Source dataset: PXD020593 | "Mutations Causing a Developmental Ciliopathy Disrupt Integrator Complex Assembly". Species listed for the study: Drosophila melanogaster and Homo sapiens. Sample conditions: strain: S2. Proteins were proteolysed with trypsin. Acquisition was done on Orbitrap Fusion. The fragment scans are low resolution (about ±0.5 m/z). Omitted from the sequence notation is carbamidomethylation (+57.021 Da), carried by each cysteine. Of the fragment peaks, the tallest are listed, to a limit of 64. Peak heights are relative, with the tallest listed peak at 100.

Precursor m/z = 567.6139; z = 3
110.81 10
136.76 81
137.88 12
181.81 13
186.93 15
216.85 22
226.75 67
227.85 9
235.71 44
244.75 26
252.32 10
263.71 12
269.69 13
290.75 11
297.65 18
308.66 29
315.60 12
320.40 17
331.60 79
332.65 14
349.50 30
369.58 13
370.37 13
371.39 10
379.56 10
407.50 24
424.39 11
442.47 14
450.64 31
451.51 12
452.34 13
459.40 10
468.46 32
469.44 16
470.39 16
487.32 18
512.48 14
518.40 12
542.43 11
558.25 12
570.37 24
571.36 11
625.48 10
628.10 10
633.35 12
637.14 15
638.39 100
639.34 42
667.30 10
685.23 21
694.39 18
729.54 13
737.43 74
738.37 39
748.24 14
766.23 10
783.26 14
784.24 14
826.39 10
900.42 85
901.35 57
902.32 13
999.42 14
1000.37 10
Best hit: EN[Deamidated]ANGTNVYVGIHPSK
Probability correct: 70%
Alternatives: ENAN[Deamidated]GTNVYVGIHPSK (confidence 20%)
Localization is not certain.
Source protein: GEO07453p1 (RpL26, Q9VVU2)
Protein positions: 88-103
Organism: Drosophila melanogaster
Neutral mass: 1699.820 Da
Fragment assignments under the best match:
y8^2: 450.64
y4: 468.46
b5: 487.32
y6: 638.39
y6 M+1: 639.34
y7: 737.43
y7 M+1: 738.37
y8: 900.42
y8 M+1: 901.35
y9: 999.42
y9 M+1: 1000.37